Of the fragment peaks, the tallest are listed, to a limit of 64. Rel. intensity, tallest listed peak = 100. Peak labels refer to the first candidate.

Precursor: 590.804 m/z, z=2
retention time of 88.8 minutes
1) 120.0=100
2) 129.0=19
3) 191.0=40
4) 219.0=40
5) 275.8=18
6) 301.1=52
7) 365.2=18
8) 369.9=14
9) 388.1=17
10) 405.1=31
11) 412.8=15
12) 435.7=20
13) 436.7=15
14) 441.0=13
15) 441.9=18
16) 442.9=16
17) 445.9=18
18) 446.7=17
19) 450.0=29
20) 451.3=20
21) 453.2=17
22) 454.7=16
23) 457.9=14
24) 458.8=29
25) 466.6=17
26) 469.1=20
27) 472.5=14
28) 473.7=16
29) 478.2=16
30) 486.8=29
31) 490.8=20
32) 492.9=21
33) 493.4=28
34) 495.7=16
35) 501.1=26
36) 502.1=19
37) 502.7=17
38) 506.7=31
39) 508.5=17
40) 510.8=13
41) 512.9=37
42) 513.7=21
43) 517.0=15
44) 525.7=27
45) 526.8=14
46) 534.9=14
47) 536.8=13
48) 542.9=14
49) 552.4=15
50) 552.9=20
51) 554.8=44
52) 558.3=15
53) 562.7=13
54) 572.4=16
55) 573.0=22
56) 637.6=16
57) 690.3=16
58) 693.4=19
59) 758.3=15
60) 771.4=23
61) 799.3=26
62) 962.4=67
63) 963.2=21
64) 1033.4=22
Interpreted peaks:
- y3 +PGK, 301.1
- y4 +S, 388.1
- y5 +L, 501.1
- y7 +EQ, 758.3
- y8++ +F, 453.2
- y9 +G, 962.4
- y10 +A, 1033.4
- b2 +FA, 219.0
- y1-H2O, 129.0
- b4-H2O, 405.1
- a2, 191.0
- y9 iso1, 963.2
Candidate: FAGFEQLSPGK - 99%
Molecular formula: C55H81N13O16
Theoretical neutral mass: 1179.5924 Da
Share of listed intensity explained: 25%
Source protein: Cytochrome c1 (qcrC, Q0K6A7)
Residues: 179-189
Protein's organism: Cupriavidus necator
Neutral mass: 1179.593 Da

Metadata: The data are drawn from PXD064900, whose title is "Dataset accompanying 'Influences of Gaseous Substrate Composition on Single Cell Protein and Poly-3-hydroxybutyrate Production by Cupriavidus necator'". Sample source (organism): Cupriavidus necator H16. Experimental condition: strain: H16 (ATCC 17699); material: cell pellet; medium: defined minimal medium DSM 55 modified. The protease here was trypsin. Data acquired on Orbitrap Fusion Lumos. Fragment masses are of low resolution, good to about 0.5 m/z.